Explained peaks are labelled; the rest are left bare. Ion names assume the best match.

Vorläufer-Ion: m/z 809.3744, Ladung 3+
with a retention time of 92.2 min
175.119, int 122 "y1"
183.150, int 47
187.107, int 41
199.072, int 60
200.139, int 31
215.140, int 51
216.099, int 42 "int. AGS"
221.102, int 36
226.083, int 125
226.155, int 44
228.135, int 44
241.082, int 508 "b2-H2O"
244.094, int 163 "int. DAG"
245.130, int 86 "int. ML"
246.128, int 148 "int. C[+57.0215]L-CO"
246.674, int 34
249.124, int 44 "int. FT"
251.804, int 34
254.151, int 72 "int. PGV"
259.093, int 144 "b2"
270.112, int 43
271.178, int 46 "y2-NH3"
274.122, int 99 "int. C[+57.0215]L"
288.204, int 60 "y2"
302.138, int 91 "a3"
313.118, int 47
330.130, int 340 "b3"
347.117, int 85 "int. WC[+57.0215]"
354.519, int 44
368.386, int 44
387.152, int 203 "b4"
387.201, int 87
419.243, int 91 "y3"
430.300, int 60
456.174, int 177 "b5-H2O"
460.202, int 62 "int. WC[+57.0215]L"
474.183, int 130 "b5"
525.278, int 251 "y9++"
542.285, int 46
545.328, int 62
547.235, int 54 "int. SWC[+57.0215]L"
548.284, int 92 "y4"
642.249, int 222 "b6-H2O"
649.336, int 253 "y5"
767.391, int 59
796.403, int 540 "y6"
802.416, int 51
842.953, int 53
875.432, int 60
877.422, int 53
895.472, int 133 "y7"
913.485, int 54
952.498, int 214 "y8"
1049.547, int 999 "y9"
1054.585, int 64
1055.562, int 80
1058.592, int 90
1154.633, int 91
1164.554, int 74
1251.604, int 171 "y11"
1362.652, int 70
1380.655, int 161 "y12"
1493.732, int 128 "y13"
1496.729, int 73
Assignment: [+42.0106]-TDAGSWC[+57.0215]LIESDPGVFTEMLR, probability 99%
PTMs: acetylation on the N-terminus and carbamidomethylation on C7
Elemental formula: C105H160N26O36S2
Precursor error: +3.4 ppm
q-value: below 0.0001
Measured neutral mass: 2425.101 Da
Residues whose order the peaks leave open: T1-D2, W6-L8, S11-D12

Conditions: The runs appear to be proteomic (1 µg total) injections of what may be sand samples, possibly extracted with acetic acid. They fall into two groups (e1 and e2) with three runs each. Apparently 1 µg total protein injected on a Q Exactive with a 12 cm column at room temperature; acetic acid may have been used in extraction. Enzyme used for proteolysis: trypsin. Fragmentation technique: HCD.